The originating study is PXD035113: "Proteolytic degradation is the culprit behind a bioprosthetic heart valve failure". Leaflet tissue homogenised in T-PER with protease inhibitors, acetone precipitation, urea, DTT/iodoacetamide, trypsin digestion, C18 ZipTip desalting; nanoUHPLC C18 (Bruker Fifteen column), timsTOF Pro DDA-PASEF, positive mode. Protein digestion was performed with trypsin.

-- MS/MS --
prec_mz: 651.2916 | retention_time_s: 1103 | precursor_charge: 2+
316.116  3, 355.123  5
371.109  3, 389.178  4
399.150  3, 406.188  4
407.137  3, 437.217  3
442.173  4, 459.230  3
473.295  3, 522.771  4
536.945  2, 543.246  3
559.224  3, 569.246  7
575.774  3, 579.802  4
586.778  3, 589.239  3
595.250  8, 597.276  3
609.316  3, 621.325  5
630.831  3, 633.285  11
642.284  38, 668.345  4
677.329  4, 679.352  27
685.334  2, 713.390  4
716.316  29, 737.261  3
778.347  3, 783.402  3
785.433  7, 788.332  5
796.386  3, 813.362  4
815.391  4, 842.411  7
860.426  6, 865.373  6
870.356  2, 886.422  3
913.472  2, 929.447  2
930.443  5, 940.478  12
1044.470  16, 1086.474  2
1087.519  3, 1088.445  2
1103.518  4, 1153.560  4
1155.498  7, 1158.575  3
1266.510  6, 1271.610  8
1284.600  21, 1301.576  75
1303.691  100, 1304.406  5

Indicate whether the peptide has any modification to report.
Nope.

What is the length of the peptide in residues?
It contains 11 residues.

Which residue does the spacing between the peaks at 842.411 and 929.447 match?
The gap is 87.036, which matches serine (S), residue mass 87.032.

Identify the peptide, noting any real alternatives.
EQDSYGGKFDR
Est. probability: 99%

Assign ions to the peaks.
p at 1301.576, p-18^2 at 642.284, y6 at 679.352, y9 at 1044.470, y10-17 at 1155.498, y7 at 842.411, b8 at 865.373, b3-18 at 355.123, b7 at 737.261, y10^2 at 586.778, y3 at 437.217, y8 at 929.447

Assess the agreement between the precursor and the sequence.
m/z (calc) = 651.2915; error = +0.2 ppm.

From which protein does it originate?
Serum amyloid P-component (APCS, P02743), residues 155 to 165.

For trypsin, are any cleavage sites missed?
1 skipped, after K8.